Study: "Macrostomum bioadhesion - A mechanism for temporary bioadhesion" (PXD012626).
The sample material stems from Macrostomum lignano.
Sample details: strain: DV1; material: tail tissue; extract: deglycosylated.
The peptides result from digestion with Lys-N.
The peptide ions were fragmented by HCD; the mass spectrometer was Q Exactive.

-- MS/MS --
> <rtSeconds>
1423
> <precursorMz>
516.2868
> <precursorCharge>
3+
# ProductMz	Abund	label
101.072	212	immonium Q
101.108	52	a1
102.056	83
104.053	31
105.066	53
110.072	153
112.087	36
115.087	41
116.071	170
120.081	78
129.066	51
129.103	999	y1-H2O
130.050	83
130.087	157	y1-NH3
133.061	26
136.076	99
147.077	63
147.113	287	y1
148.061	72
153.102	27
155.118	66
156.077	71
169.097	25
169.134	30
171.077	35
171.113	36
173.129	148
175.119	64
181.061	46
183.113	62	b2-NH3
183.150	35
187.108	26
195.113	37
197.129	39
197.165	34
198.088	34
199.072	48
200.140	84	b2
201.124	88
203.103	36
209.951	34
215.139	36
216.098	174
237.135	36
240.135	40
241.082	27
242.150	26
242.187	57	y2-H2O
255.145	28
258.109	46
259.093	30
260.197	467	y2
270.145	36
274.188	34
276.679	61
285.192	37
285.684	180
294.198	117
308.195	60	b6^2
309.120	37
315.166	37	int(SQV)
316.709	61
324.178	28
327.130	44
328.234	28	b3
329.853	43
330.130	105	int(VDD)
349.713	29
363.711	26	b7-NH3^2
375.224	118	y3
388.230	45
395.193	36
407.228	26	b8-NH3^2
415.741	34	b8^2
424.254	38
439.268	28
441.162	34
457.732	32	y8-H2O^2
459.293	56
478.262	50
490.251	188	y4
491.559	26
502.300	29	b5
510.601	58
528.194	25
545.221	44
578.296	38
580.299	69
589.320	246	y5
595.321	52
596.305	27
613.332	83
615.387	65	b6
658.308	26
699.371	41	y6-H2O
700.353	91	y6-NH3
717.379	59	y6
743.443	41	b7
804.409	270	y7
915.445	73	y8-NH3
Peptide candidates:
1. KAKSSLQSQVDDLK (prob. 99%)
Mods: none
Chemical formula: C65H115N19O24
Intensity explained: 50%
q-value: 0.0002
Neutral mass: 1545.839 Da